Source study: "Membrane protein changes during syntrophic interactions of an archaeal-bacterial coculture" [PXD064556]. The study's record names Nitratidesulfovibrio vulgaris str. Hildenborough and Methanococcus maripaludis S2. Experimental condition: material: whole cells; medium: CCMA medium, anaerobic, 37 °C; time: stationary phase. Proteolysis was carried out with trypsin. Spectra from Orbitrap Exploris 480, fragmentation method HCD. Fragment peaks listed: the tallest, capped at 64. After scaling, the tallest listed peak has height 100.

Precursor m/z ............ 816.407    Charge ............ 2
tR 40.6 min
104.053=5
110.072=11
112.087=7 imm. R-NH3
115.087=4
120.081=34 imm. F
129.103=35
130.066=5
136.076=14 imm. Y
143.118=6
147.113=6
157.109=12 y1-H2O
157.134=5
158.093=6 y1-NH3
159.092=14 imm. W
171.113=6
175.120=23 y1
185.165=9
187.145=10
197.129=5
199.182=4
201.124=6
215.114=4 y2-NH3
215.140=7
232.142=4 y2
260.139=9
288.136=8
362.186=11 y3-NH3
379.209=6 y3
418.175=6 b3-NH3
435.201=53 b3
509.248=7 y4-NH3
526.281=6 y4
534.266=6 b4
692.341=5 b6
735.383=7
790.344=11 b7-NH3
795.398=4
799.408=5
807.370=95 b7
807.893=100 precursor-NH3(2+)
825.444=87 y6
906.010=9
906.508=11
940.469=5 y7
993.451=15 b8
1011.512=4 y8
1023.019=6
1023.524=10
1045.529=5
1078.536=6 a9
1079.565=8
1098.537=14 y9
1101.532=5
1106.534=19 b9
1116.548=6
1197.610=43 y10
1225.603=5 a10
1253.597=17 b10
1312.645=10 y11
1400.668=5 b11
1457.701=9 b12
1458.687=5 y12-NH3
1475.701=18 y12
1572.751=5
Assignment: RYDVSADWLFFGR, firm
PTMs: none; Elemental formula: C77H106N20O20; Calculated mass: 1630.7892 Da; Intensity explained: 76%; Cleavages seen: 12 of 12; Protein match: Transcriptional regulator, Cro/CI family (DVU_1144, Q72CY7); Taxon: Nitratidesulfovibrio vulgaris